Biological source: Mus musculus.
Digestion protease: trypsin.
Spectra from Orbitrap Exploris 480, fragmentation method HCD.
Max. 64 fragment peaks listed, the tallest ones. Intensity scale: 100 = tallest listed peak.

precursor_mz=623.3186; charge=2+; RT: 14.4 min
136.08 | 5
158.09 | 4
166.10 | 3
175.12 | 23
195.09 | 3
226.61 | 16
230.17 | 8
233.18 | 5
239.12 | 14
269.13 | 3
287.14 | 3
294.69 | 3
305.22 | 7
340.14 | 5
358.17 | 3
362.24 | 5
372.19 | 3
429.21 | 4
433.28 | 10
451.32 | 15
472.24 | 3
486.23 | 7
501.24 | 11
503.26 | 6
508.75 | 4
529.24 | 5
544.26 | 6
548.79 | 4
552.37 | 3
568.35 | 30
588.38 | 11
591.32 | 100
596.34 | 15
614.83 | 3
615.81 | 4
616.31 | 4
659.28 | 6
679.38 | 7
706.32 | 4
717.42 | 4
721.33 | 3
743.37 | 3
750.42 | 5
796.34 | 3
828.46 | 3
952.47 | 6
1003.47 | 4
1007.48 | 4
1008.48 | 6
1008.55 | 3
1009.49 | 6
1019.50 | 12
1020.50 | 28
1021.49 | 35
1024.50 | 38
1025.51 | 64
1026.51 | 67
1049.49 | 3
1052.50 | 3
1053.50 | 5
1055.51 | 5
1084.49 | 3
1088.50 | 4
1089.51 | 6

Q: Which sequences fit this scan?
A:
* (+304.21)-GAYM(+15.99)AQER (0.98)

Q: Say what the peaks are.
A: y(1) +R 175.12; y(4) +AQE 503.26; b(1) +(+304.21)-G 362.24; b(2) +A 433.28; b(3) +Y 596.34; b(4) +M(+15.99) 743.37; y(1)-17 158.09; y(2)-17 287.14; y(4)-17 486.23; y(6)-17 796.34; b(4)-64 679.38; b(5)-64 750.42; b(7)-18 1053.50; a(3) 568.35; prec-64^2 591.32; imm. Y 136.08; intact tag 305.22

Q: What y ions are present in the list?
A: y1 and y4.

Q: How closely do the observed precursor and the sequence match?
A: Compared with the calculated m/z (623.3145), the error amounts to +6.6 ppm.